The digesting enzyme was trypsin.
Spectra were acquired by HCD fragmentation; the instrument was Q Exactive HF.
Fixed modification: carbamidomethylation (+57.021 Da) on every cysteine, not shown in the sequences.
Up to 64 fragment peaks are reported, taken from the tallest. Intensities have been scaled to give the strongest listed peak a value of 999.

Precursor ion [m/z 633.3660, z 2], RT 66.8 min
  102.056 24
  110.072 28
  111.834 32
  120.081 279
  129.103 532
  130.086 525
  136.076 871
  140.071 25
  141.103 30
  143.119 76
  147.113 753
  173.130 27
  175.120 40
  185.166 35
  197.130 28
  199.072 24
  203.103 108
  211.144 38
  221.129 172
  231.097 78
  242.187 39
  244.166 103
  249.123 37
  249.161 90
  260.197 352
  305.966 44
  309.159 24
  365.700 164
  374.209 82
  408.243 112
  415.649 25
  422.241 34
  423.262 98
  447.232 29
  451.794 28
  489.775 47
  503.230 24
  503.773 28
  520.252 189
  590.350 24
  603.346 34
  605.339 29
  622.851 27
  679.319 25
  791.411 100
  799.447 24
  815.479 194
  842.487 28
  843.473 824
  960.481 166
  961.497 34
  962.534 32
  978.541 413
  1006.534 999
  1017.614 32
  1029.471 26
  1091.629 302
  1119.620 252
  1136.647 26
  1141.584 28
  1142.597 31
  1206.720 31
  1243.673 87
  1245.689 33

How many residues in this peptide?
It has 10 residues.

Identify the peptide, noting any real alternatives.
TFDRIPLYIK
Estimated confidence: confident, 99%

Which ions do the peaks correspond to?
120.081 imm(F); 129.103 y1-H2O+; 130.086 y1-NH3+; 136.076 imm(Y); 147.113 y1+; 211.144 IP internal; 221.129 a2+; 242.187 y2-H2O+; 249.123 b2+; 260.197 y2+; 365.700 b6++; 374.209 PLY internal; 422.241 b7++; 423.262 y3+; 451.794 y7++; 503.230 b4-NH3+; 503.773 b8++; 520.252 b4+; 815.479 a7+; 843.473 b7+; 978.541 a8+; 1006.534 b8+; 1017.614 y8+; 1091.629 a9+; 1119.620 b9+

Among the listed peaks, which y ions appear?
y1, y2, y3, y7 and y8.

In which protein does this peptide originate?
1,4-alpha-glucan branching enzyme (glgB, Q182L3), residues 125 to 134.